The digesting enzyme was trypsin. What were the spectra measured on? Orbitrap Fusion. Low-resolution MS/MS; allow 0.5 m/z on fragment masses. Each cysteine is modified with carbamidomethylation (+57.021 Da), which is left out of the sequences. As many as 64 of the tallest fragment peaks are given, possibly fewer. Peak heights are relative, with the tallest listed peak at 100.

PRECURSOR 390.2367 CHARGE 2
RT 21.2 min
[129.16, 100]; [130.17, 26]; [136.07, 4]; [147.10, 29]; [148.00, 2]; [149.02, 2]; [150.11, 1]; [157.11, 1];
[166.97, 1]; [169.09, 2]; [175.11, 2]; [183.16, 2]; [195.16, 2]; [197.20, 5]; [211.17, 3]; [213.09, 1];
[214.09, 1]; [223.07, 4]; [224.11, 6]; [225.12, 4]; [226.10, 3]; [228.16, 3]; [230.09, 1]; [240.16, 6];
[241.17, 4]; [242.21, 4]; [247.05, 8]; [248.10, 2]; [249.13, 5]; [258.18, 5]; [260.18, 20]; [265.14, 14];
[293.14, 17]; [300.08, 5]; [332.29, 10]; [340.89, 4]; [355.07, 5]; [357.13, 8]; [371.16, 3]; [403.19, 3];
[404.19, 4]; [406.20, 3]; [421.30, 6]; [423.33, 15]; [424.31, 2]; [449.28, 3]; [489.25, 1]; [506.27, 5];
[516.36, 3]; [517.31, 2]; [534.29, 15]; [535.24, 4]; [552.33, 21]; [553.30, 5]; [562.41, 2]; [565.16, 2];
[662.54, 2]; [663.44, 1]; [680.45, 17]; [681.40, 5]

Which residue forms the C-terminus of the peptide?
Lysine, written K.

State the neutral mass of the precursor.
Take the m/z, subtract 1.00728, multiply what remains by 2, and you get 778.459 Da.

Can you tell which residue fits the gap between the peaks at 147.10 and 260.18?
The observed gap, 113.08, agrees with the residue mass of leucine or isoleucine (L/I), 113.08.

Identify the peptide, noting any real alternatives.
EPVPPLK
Conf.: 0.95

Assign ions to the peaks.
147.10  y1
260.18  y2
357.13  y3
423.33  b4
129.16  y1-H2O
242.21  y2-H2O
424.31  b4 iso1

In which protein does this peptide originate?
Integral membrane protein (MSMEI_5635, I7FL92), residues 89 to 95.

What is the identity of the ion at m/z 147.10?
The peak at m/z 147.10 is assigned to y1, which represents the last residue (K), charge 1+.